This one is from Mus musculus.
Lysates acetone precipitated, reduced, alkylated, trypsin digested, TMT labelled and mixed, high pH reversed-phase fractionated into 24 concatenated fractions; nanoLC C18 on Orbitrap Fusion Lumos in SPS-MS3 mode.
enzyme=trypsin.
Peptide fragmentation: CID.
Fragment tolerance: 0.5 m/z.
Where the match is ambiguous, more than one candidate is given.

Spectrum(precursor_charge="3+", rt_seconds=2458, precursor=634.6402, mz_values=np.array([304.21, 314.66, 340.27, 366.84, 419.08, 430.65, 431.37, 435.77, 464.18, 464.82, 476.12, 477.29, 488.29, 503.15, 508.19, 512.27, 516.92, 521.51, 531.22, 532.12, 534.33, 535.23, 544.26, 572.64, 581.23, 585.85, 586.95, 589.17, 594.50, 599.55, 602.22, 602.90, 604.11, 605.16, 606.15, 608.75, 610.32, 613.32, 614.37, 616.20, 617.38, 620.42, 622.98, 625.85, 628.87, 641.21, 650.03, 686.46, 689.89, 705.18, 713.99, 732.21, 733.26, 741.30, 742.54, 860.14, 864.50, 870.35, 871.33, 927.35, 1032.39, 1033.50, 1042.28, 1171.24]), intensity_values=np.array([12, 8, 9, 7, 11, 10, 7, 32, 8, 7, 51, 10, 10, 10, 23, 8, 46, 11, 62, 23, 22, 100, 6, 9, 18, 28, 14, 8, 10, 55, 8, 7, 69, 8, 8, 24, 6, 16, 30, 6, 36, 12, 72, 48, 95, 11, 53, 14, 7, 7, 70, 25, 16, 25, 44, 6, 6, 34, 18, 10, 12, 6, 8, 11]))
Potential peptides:
* (+229.16)-ETAPLEGDQQQGDER [99%]
Modified residues: a TMT 6/10/11-plex tag on the N-terminus
Monoisotopic mass: 1900.8966 Da
Mass error: +1.2 ppm
Matched intensity: 58%
Bonds covered: 11 of 14
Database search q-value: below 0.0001
From protein: Y-box-binding protein 2 (Ybx2, Q9Z2C8)
Observed mass: 1900.899 Da
Stretches of unproven order: E1-A3, D13-E14
Annotated peaks: 314.66 [b4++], 366.84 [y6++], 419.08 [y3], 430.65 [y7++], 435.77 [b6++], 464.18 [b7++], 476.12 [y4], 477.29 [y4 13C], 488.29 [y8++], 503.15 [a3], 516.92 [y9++], 531.22 [b3], 532.12 [b3 13C], 581.23 [y10++], 585.85 [b9++], 604.11 [y5], 605.16 [y5 13C], 610.32 [b4-H2O], 628.87 [parent-H2O+++], 650.03 [b10++], 686.46 [y12++], 713.99 [b11++], 732.21 [y6], 741.30 [b5], 742.54 [b12++], 860.14 [y7], 864.50 [b14++], 870.35 [b6], 871.33 [b6 13C], 927.35 [b7], 1032.39 [y9], 1033.50 [y9 13C], 1042.28 [b8]